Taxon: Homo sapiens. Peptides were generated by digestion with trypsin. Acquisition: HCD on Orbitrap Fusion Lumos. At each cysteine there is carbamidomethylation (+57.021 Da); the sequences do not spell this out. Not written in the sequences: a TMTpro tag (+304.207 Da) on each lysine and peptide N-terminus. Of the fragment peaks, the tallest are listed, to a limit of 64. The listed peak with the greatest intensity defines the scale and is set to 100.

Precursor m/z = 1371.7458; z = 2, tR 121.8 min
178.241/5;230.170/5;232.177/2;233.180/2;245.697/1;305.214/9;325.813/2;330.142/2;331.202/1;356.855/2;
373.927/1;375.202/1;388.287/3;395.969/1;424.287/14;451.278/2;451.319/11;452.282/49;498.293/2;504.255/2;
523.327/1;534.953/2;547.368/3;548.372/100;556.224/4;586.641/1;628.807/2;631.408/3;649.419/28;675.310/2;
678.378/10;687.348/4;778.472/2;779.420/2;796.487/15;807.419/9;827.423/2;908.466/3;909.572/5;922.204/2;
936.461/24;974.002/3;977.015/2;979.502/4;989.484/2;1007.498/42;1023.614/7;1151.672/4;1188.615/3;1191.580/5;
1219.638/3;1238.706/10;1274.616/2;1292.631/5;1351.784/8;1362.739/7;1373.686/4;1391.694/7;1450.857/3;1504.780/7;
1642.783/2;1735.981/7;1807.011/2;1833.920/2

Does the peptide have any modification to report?
Modifications to report: none.

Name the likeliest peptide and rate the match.
FPEEEAPSTVLSQNLFTPK
Posterior probability: 0.99

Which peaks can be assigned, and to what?
cleaved tag = 305.214, internal SQN = 330.142, internal NLF = 375.202, a1 = 424.287, y1 = 451.319, b1 = 452.282, internal PSTVL = 498.293, y2 = 548.372, internal PEEEA = 556.224, y3-H2O = 631.408, y3 = 649.419, b3 = 678.378, y4-H2O = 778.472, a4 = 779.420, y4 = 796.487, b4 = 807.419, a5 = 908.466, y5 = 909.572, b5 = 936.461, a6 = 979.502, b6-H2O = 989.484, b6 = 1007.498, y6 = 1023.614, y7 = 1151.672, b8 = 1191.580, y8 = 1238.706, b9-H2O = 1274.616, b9 = 1292.631, y9 = 1351.784, p-H2O^2 = 1362.739, b10-H2O = 1373.686, b10 = 1391.694, y10 = 1450.857, b11 = 1504.780, y13 = 1735.981, y14 = 1807.011, b14 = 1833.920

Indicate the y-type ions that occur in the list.
y1, y2, y3, y4, y5, y6, y7, y8, y9, y10, y13 and y14.

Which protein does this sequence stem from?
Dolichyl-diphosphooligosaccharide--protein glycosyltransferase subunit 2 (RPN2, P04844), residues 505 to 523.